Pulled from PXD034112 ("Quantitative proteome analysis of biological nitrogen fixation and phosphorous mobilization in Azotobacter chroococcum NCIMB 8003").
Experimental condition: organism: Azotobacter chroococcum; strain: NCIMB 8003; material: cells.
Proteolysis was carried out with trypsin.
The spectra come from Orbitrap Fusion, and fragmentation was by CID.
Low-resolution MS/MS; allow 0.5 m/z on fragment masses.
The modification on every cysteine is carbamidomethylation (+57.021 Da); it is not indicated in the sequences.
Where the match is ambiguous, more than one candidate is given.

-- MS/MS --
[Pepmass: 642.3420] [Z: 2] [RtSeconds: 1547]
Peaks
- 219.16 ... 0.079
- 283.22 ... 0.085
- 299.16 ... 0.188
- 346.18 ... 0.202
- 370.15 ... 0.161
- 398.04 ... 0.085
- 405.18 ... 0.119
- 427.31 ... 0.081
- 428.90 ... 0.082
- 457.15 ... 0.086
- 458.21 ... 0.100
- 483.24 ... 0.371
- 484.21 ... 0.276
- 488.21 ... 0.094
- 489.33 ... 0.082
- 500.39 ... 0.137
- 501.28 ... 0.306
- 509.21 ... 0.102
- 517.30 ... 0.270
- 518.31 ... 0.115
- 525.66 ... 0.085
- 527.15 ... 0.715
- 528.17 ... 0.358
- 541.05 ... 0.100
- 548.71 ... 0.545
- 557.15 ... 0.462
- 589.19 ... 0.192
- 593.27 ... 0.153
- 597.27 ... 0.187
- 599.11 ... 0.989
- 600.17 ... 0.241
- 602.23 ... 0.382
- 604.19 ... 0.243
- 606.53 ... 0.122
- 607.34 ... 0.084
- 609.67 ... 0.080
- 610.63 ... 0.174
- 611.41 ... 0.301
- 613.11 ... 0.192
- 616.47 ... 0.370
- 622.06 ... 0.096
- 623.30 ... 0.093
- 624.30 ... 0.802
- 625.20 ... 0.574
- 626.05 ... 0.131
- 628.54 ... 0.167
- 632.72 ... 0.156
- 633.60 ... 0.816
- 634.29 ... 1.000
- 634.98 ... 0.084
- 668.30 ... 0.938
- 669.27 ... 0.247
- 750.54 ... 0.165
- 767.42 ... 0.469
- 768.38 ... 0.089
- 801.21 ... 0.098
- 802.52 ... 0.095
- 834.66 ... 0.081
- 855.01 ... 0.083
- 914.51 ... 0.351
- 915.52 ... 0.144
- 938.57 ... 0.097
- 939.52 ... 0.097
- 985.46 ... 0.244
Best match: AVQAFVGQHGNR
Estimated confidence: high, 99%
Modifications: none; Molecular formula: C55H86N20O16; Theoretical neutral mass: 1282.6531 Da; Error: +12.8 ppm; Bond coverage: 7 of 11; Measured neutral mass: 1282.669 Da
Peak assignments:
m/z 346.18: y3
m/z 483.24: y4
m/z 611.41: y5
m/z 668.30: y6
m/z 767.42: y7
m/z 914.51: y8
m/z 985.46: y9
m/z 299.16: b3
m/z 370.15: b4
m/z 517.30: b5
m/z 616.47: b6
m/z 938.57: b9
m/z 593.27: y5-H2O
m/z 633.60: p-H2O(2+)
m/z 518.31: b5 isotope
m/z 669.27: y6 isotope
m/z 768.38: y7 isotope
m/z 915.52: y8 isotope